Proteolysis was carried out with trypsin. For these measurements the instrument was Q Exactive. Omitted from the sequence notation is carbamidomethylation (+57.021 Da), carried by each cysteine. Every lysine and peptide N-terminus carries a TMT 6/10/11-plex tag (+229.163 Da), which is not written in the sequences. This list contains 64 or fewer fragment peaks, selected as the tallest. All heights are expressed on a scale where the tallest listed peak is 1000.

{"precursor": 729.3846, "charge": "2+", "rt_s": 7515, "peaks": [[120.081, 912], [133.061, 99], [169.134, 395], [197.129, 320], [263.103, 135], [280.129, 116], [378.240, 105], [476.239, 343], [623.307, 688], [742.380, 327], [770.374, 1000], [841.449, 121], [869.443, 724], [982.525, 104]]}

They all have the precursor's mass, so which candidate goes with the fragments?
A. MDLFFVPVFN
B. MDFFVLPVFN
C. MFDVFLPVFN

Option B: MDFFVLPVFN. For the b and y ions, the match counts are 5 for A, 7 for B and 5 for C.

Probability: 99%
Fragment assignments:
770.374,b4
120.081,imm. F
869.443,b5
623.307,b3
169.134,int PV-28
476.239,b2
742.380,a4
197.129,int PV
263.103,y2-17
841.449,a5
280.129,y2
982.525,b6
133.061,y1